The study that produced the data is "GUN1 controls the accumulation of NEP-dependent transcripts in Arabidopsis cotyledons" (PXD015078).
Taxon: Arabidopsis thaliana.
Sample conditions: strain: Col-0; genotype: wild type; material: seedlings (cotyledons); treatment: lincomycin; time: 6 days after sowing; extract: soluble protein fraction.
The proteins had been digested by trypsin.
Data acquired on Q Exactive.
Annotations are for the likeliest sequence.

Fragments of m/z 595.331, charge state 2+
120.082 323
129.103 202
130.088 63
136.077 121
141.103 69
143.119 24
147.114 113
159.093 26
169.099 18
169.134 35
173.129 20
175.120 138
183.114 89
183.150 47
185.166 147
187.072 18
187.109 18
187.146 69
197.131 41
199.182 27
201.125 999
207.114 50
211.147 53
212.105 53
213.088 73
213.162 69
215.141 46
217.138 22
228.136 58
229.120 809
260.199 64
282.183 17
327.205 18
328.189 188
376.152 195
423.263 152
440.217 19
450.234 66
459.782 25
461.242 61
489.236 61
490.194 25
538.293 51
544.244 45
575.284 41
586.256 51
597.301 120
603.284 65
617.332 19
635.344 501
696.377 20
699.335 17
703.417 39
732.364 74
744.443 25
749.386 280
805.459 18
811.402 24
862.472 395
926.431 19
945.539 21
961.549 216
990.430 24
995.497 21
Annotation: y1 +K at 147.11, y2 +L at 260.20, y3 +Y at 423.26, y4 +D at 538.29, y5 +P at 635.34, y6 +N at 749.39, y7 +L at 862.47, y8 +V at 961.55, b2 +DL at 229.12, b3 +V at 328.19, y1-H2O at 129.10, y1-NH3 at 130.09, y5-H2O at 617.33, y6-NH3 at 732.36, a2 at 201.13, internal LV-CO at 185.17, internal NP at 212.11, internal PD at 213.09, internal LV at 213.16, internal LN at 228.14, internal VLN at 327.21, internal PDY at 376.15, internal LNPD at 440.22, internal PDYL at 489.24, internal NPDY at 490.19, imm Y at 136.08
Leading candidate: DLVLNPDYLK 99%
Monoisotopic mass: 1188.6390 Da
Matched intensity: 73%
Cleavages seen: 8 of 9
Observed mass: 1188.647 Da
Order not fixed by the main ion series: D1-L2